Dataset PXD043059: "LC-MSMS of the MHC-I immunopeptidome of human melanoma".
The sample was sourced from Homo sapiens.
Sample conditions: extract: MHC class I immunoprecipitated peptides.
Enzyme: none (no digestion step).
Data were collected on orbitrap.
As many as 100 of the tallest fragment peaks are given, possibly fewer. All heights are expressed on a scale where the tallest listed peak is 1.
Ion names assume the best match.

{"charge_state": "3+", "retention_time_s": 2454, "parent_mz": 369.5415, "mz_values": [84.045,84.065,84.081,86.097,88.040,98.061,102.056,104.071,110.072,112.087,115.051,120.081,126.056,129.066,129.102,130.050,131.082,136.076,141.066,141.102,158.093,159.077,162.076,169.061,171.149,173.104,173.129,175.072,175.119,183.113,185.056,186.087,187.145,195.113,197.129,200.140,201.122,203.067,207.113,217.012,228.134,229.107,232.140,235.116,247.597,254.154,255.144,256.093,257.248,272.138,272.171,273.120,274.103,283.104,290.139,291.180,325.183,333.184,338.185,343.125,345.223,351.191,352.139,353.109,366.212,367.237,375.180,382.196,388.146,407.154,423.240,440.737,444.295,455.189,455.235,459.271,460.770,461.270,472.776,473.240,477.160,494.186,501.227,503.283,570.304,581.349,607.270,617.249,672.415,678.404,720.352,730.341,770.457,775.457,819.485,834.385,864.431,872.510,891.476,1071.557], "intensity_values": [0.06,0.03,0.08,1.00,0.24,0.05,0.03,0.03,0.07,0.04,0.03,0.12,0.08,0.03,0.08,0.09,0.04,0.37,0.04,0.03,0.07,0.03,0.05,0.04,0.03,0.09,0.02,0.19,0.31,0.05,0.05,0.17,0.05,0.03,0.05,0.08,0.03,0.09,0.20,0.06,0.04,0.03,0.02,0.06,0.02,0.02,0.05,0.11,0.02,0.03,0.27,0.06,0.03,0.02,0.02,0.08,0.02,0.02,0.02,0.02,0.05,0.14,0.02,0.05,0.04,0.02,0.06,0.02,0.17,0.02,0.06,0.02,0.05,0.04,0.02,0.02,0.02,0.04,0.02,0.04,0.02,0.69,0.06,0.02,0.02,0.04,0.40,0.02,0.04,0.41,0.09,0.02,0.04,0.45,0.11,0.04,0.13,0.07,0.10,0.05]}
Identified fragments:
* 86.10 = immonium L/I
* 110.07 = immonium H
* 112.09 = immonium R-NH3
* 136.08 = immonium Y
* 158.09 = y1-NH3
* 175.12 = y1
* 207.11 = a2
* 232.14 = y2
* 291.18 = y5++
* 345.22 = y3
* 444.30 = y4
* 581.35 = y5
* 678.40 = y6
* 775.46 = y7
* 872.51 = y8
Proposed sequence: YAPPPHVIGR 99%
PTMs: none; Error: -0.5 ppm; Explained intensity: 36%; Protein's organism: Homo sapiens; Order not fixed by the main ion series: Y1-A2